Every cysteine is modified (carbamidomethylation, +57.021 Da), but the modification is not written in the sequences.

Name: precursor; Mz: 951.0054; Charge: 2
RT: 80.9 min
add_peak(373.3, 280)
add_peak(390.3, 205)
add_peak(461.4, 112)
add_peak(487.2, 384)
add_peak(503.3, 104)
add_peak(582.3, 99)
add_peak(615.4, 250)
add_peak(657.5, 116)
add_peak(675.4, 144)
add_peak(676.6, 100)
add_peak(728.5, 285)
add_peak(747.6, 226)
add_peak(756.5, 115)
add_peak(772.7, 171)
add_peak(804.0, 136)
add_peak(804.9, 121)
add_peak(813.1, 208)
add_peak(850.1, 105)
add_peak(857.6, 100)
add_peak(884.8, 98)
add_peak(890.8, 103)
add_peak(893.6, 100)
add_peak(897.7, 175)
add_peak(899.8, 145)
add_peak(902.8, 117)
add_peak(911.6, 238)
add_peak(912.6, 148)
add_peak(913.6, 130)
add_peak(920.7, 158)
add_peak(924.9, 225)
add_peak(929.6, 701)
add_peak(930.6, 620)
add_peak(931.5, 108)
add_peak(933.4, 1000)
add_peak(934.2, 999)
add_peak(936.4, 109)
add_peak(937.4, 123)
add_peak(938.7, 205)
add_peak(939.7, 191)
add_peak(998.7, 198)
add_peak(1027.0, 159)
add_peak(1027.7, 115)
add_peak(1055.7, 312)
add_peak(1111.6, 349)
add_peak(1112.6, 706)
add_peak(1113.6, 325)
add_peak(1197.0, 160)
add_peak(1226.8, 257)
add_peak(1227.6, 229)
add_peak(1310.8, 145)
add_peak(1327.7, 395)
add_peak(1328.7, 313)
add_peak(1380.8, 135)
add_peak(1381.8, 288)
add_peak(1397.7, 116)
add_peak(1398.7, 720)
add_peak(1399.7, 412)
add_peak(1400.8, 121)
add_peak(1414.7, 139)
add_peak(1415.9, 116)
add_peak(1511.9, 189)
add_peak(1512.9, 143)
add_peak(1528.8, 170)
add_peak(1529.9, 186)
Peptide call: LYLIATNGTPELQNPEK
Certainty: 99%
Modifications: none
Chemical formula: C85H137N21O28
Precursor error: +1.1 ppm
Intensity explained: 52%
Bonds covered: 12 of 16
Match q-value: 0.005
Neutral mass: 1899.996 Da
Specificity: one end was not made by the enzyme
Residues whose order the peaks leave open: L1-Y2, T9-P10, P15-K17
Annotated peaks:
add_peak(373.3, 280) <y3>
add_peak(390.3, 205) <b3>
add_peak(461.4, 112) <none>
add_peak(487.2, 384) <y4>
add_peak(503.3, 104) <b4>
add_peak(582.3, 99) <none>
add_peak(615.4, 250) <y5>
add_peak(657.5, 116) <b6-H2O>
add_peak(675.4, 144) <b6>
add_peak(676.6, 100) <none>
add_peak(728.5, 285) <y6>
add_peak(747.6, 226) <none>
add_peak(756.5, 115) <y14++>
add_peak(772.7, 171) <none>
add_peak(804.0, 136) <none>
add_peak(804.9, 121) <none>
add_peak(813.1, 208) <y15++>
add_peak(850.1, 105) <none>
add_peak(857.6, 100) <y7>
add_peak(884.8, 98) <none>
add_peak(890.8, 103) <none>
add_peak(893.6, 100) <none>
add_peak(897.7, 175) <none>
add_peak(899.8, 145) <none>
add_peak(902.8, 117) <none>
add_peak(911.6, 238) <none>
add_peak(912.6, 148) <none>
add_peak(913.6, 130) <none>
add_peak(920.7, 158) <none>
add_peak(924.9, 225) <none>
add_peak(929.6, 701) <b9-H2O>
add_peak(930.6, 620) <none>
add_peak(931.5, 108) <none>
add_peak(933.4, 1000) <none>
add_peak(934.2, 999) <none>
add_peak(936.4, 109) <none>
add_peak(937.4, 123) <none>
add_peak(938.7, 205) <none>
add_peak(939.7, 191) <none>
add_peak(998.7, 198) <none>
add_peak(1027.0, 159) <none>
add_peak(1027.7, 115) <none>
add_peak(1055.7, 312) <y9>
add_peak(1111.6, 349) <none>
add_peak(1112.6, 706) <y10>
add_peak(1113.6, 325) <y10 iso1>
add_peak(1197.0, 160) <none>
add_peak(1226.8, 257) <y11>
add_peak(1227.6, 229) <y11 iso1>
add_peak(1310.8, 145) <none>
add_peak(1327.7, 395) <y12>
add_peak(1328.7, 313) <y12 iso1>
add_peak(1380.8, 135) <y13-H2O>
add_peak(1381.8, 288) <y13-NH3>
add_peak(1397.7, 116) <b13-NH3>
add_peak(1398.7, 720) <y13>
add_peak(1399.7, 412) <y13 iso1>
add_peak(1400.8, 121) <none>
add_peak(1414.7, 139) <b13>
add_peak(1415.9, 116) <b13 iso1>
add_peak(1511.9, 189) <y14>
add_peak(1512.9, 143) <y14 iso1>
add_peak(1528.8, 170) <b14>
add_peak(1529.9, 186) <b14 iso1>

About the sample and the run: Organism: Homo sapiens. Experimental condition: material: colon tumour tissue, pooled from 10 patients; clinical group: colorectal cancer stage II and III. The digestion used trypsin. Instrument: LTQ Orbitrap Velos (fragmentation by CID). Fragment tolerance: 0.5 m/z.